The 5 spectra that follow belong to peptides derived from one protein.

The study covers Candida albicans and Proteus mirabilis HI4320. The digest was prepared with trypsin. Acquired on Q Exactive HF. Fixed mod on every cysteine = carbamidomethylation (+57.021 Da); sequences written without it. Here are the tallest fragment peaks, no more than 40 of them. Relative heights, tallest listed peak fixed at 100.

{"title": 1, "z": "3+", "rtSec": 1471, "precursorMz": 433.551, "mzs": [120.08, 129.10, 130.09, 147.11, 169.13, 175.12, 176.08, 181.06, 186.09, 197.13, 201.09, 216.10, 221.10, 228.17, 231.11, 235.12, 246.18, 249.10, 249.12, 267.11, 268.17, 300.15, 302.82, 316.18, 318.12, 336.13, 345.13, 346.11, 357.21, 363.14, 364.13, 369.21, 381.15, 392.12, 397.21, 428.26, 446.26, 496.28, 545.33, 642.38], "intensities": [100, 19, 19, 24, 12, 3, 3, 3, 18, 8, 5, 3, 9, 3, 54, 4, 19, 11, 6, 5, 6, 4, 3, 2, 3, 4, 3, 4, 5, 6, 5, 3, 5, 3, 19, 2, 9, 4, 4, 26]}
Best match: EFNEHPVAEVK - near certain, 99%
Ion assignments:
ion	m/z
y1	147.11
y2	246.18
y4	446.26
y5	545.33
y6	642.38
y1-H2O	129.10
y1-NH3	130.09
y2-H2O	228.17
y3-H2O	357.21
a2	249.12
int(PV-CO)	169.13
int(PV)	197.13
int(AE)	201.09
int(HP)	235.12
int(EH-H2O)	249.10
int(EH)	267.11
int(PVA)	268.17
int(VAE)	300.15
int(NEH-H2O)	363.14
int(NEH)	381.15
int(PVAE)	397.21
int(PVAEV)	496.28
immonium F	120.08

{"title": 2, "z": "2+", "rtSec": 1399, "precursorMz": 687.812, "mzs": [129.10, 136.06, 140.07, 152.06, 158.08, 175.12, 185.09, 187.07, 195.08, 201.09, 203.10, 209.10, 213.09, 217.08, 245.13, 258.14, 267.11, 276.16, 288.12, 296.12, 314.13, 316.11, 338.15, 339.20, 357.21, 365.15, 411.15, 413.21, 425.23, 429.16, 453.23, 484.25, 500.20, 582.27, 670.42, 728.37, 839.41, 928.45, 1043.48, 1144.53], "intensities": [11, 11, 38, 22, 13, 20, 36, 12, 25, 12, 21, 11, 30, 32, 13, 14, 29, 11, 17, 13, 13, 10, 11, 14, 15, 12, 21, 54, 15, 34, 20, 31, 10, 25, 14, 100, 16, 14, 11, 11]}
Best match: ETTDAEPFAHEK - near certain, 99%
Ion assignments:
ion	m/z
y2	276.16
y3	413.21
y4	484.25
y6	728.37
y8	928.45
y9	1043.48
y10	1144.53
y1-H2O	129.10
y2-H2O	258.14
y7-H2O	839.41
b2-H2O	213.09
b3-H2O	314.13
b4-H2O	429.16
b5-H2O	500.20
a2	203.10
int(DA)	187.07
int(AE)	201.09
int(AH)	209.10
int(TD)	217.08
int(PF)	245.13
int(HE)	267.11
int(TDA)	288.12
int(DAE)	316.11
int(AHE)	338.15
int(PFAH)	453.23
int(PFAHE)	582.27

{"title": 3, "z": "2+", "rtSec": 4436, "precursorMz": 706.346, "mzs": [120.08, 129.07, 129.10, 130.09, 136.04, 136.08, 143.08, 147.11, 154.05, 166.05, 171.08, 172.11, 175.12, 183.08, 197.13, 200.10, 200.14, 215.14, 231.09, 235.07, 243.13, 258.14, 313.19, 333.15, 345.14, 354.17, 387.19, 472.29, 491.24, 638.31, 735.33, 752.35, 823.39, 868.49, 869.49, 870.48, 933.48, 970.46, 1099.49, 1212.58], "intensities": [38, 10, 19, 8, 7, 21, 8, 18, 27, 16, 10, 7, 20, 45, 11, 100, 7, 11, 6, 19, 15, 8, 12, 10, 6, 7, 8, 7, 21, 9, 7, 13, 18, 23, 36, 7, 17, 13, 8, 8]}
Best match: AQLEFANFSQEK - near certain, 99%
Ion assignments:
ion	m/z
y1	147.11
y4	491.24
y5	638.31
y6	752.35
y7	823.39
y8	970.46
y9	1099.49
y10	1212.58
b2	200.10
b3	313.19
y1-H2O	129.10
y1-NH3	130.09
y2-H2O	258.14
y3-NH3	387.19
y6-NH3	735.33
b2-NH3	183.08
a2	172.11
int(LE-CO)	215.14
int(LE)	243.13
int(FAN)	333.15
int(SQE)	345.14
immonium F	120.08

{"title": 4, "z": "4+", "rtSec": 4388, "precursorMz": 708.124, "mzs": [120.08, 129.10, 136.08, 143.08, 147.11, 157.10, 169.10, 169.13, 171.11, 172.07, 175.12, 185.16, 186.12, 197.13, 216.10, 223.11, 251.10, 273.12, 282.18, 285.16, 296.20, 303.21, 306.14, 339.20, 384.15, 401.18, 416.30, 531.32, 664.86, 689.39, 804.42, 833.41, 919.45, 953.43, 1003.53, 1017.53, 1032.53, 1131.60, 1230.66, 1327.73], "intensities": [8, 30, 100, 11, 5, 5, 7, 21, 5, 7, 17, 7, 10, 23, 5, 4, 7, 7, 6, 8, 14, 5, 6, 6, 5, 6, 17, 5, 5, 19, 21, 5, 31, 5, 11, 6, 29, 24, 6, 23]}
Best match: AAYSSGKPAIGVGAGNTPVVIDDSADIKR - near certain, 99%
Ion assignments:
ion	m/z
y1	175.12
y2	303.21
y3	416.30
y4	531.32
y6	689.39
y7	804.42
y8	919.45
y9	1032.53
y10	1131.60
y12	1327.73
b2	143.08
b3	306.14
b9	833.41
b14	1230.66
int(GV-CO)	129.10
int(GV)	157.10
int(PA)	169.10
int(PV-CO)	169.13
int(IG)	171.11
int(GN)	172.07
int(GK)	186.12
int(PV)	197.13
int(NT)	216.10
int(YS-CO)	223.11
int(YS)	251.10
int(GNT)	273.12
int(PAI)	282.18
int(GVGA)	285.16
int(PVV)	296.20
int(PAIG)	339.20
immonium Y	136.08

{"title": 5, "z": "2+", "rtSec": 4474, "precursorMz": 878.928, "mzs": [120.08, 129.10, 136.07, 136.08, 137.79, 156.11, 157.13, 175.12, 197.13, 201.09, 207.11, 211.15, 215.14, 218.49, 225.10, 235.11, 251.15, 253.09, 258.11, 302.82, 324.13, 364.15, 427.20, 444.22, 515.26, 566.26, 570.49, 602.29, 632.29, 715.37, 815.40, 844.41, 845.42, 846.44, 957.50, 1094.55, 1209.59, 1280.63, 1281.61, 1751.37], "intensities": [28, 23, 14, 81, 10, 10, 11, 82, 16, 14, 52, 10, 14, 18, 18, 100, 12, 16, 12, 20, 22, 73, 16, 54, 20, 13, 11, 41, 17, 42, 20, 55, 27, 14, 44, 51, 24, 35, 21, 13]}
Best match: YAEIADHLELSAPGDR - near certain, 99%
Ion assignments:
ion	m/z
y1	175.12
y4	444.22
y5	515.26
y6	602.29
y7	715.37
y8	844.41
y9	957.50
y10	1094.55
y11	1209.59
y12	1280.63
b2	235.11
b3	364.15
y4-NH3	427.20
y12-NH3++	632.29
a2	207.11
int(AE)	201.09
int(HL)	251.15
int(DH)	253.09
int(ADH)	324.13
immonium Y	136.08

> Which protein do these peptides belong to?
Aldehyde-alcohol dehydrogenase (adhE, B4EXR9, Proteus mirabilis).

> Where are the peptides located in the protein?
AQLEFANFSQEK (19-30), AAYSSGKPAIGVGAGNTPVVIDDSADIKR (201-229), ETTDAEPFAHEK (325-336), YAEIADHLELSAPGDR (775-790), EFNEHPVAEVK (866-876).

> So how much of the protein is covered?
The protein has 887 residues and they cover 80 of them (9%).